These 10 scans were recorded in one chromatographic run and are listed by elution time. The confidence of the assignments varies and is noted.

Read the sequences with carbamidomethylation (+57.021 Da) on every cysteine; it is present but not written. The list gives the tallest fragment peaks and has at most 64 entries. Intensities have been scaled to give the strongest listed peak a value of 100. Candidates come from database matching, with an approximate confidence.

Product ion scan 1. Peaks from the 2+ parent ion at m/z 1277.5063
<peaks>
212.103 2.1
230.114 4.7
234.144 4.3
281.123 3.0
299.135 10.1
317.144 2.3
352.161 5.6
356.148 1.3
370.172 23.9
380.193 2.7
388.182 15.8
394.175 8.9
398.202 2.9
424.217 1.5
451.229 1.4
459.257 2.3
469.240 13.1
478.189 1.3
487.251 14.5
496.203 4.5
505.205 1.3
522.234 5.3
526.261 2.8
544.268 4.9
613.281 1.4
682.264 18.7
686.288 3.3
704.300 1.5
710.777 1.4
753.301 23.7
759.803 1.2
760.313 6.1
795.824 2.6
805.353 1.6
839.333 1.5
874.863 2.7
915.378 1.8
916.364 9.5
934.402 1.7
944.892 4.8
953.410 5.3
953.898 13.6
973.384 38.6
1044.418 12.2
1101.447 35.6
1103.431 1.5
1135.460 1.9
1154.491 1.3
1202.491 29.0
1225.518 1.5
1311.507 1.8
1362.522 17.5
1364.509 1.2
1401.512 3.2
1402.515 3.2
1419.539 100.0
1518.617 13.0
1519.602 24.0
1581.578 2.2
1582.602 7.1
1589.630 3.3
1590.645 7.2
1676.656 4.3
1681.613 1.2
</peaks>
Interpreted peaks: no ion series assigned
Match: unknown
Observed mass: 2552.998 Da

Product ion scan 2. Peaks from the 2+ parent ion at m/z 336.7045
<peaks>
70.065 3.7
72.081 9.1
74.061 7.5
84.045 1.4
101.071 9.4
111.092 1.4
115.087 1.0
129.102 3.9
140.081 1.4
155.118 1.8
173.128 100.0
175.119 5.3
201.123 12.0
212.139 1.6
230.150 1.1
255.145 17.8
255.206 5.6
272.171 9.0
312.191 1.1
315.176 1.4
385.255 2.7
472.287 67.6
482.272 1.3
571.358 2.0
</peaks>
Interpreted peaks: no ion series assigned
Match: not identified
Observed mass: 671.394 Da

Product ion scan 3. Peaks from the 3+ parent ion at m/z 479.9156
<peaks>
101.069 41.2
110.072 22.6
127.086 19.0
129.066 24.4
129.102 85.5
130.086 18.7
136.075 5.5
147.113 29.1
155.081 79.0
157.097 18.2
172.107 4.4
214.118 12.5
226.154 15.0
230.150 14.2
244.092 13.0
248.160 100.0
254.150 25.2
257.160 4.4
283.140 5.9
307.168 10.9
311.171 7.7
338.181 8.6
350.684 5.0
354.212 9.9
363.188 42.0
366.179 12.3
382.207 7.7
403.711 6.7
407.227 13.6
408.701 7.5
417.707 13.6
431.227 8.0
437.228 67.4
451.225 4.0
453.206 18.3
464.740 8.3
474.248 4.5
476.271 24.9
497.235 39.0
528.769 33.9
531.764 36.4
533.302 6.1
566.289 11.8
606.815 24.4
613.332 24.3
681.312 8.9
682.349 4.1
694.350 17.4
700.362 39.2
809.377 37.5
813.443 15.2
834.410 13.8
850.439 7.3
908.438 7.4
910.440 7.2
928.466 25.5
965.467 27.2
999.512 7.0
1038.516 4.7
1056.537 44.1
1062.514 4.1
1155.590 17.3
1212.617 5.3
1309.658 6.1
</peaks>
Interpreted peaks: no ion series assigned
Match: no reliable match
Observed mass: 1436.725 Da

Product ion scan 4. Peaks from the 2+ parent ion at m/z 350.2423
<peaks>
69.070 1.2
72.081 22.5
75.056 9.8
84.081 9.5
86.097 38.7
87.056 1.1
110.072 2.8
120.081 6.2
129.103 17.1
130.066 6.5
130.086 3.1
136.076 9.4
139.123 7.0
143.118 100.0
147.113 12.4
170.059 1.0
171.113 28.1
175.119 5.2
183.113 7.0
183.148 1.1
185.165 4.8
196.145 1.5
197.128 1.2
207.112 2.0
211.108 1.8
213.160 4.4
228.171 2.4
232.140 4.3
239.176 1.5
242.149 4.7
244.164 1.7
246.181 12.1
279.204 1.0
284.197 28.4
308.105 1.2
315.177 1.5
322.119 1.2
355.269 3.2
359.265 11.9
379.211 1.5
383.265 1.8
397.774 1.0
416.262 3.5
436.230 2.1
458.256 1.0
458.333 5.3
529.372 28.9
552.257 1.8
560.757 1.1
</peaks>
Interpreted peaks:
y1: 147.11
y2: 246.18
y3: 359.27
y4: 458.33
y5: 529.37
b2: 171.11
b3: 242.15
y1-H2O: 129.10
y1-NH3: 130.09
y2-H2O: 228.17
a2: 143.12
int. VL-CO: 185.17
int. VL: 213.16
int. IAV: 284.20
int. AVLV: 383.27
imm V: 72.08
imm K-NH3: 84.08
imm L/I: 86.10
Match: GIAVLVK
Probability: 75%
Lower-ranked matches: anything else (confidence 25%)
Observed mass: 698.470 Da

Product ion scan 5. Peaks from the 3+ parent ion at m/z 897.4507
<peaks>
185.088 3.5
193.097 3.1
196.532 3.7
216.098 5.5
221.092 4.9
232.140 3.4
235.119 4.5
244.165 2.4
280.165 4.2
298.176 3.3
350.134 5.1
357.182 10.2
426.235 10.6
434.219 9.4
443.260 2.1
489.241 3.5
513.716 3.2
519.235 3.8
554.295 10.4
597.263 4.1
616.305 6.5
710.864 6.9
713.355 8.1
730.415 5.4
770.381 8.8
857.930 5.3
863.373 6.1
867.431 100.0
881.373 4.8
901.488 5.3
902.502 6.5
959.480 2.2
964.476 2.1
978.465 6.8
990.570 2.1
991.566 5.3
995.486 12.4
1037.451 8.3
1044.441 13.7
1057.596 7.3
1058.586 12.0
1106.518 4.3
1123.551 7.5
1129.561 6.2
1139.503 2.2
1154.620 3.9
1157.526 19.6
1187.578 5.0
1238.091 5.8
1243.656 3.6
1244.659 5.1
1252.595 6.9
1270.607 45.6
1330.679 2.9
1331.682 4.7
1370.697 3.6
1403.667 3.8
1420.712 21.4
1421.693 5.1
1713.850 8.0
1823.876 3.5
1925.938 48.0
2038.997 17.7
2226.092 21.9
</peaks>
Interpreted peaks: no ion series assigned
Match: none found
Observed mass: 2689.330 Da

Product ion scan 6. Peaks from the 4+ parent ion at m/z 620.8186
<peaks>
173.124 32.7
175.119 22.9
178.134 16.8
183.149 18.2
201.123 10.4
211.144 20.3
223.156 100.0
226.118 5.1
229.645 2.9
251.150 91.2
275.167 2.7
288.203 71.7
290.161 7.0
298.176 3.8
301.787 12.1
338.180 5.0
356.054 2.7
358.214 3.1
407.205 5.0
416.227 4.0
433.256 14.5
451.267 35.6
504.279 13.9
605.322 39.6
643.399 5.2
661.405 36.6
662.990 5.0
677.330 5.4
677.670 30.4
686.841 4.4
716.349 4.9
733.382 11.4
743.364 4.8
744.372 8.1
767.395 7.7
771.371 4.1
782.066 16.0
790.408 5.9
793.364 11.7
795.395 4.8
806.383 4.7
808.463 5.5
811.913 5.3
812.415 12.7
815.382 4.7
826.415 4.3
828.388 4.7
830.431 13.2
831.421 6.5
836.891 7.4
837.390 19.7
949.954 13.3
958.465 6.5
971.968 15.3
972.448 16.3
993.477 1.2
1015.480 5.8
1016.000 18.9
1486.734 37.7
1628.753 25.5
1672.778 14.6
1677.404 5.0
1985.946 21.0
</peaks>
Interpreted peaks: no ion series assigned
Match: no confident match
Observed mass: 2479.245 Da

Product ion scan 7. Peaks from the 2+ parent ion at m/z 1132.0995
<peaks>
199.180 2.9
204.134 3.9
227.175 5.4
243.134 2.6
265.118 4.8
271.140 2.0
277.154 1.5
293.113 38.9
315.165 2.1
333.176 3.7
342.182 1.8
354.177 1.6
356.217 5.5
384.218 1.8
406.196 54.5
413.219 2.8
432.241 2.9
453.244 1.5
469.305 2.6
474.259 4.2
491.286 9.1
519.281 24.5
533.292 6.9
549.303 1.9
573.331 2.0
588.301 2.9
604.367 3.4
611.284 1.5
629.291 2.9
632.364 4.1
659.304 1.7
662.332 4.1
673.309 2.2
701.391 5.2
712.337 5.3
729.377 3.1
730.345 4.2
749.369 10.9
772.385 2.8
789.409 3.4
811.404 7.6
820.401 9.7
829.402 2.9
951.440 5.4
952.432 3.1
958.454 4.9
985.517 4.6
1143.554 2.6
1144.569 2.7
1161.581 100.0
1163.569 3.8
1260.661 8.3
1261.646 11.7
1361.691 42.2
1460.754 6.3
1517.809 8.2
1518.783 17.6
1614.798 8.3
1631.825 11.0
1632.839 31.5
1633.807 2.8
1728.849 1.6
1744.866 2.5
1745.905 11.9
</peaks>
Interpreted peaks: no ion series assigned
Match: none found
Observed mass: 2262.184 Da

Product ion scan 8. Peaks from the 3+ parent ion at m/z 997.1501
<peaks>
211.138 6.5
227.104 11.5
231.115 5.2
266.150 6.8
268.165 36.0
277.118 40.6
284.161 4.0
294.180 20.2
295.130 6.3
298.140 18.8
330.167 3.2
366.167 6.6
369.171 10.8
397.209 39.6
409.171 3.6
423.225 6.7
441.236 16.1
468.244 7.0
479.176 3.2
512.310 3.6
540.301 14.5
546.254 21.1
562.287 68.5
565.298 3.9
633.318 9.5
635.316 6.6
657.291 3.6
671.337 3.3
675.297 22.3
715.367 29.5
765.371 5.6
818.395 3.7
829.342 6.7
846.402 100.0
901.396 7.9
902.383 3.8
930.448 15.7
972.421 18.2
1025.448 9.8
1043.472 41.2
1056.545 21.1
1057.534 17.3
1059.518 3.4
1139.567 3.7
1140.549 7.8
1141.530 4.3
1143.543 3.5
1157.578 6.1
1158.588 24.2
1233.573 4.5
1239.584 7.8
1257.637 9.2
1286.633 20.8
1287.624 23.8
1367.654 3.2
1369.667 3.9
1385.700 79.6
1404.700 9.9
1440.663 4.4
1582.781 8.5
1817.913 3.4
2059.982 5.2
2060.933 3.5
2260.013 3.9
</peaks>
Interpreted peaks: no ion series assigned
Match: no confident match
Observed mass: 2988.428 Da

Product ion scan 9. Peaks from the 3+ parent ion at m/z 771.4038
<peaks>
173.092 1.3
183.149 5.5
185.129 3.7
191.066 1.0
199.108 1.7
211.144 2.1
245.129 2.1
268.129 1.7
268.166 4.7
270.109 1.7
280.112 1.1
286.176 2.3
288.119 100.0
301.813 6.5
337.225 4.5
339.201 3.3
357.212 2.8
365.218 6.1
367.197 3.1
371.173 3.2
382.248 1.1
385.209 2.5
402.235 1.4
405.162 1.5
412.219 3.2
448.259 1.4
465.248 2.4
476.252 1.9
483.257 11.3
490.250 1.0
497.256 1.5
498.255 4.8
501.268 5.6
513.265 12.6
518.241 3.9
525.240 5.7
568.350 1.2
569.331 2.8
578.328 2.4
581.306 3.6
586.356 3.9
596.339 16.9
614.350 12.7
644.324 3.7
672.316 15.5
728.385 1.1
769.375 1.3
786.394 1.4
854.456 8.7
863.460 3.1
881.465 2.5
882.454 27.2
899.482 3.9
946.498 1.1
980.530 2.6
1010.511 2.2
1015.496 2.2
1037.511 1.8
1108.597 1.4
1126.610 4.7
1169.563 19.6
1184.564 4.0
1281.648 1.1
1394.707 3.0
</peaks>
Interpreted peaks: no ion series assigned
Match: unassigned
Observed mass: 2311.190 Da

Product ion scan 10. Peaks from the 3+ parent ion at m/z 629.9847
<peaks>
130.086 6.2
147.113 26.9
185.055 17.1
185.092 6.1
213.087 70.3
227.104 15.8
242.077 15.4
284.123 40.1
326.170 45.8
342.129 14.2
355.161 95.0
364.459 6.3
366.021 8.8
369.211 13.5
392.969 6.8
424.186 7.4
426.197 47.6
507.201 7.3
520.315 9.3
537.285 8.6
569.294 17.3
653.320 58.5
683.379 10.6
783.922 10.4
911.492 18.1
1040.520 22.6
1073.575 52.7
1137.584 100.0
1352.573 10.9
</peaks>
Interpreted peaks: no ion series assigned
Match: no confident match
Observed mass: 1886.932 Da

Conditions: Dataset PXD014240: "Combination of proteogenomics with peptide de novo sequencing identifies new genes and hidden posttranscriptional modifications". The sample originates from Sordaria macrospora. Recorded for this sample: strain: R19027 (wild type); genotype: wild type; genome: PRJNA391581; material: mycelium; time: 7 days; medium: BMM liquid medium; method: trypsin digestion, pH 8. Proteins were proteolysed with trypsin.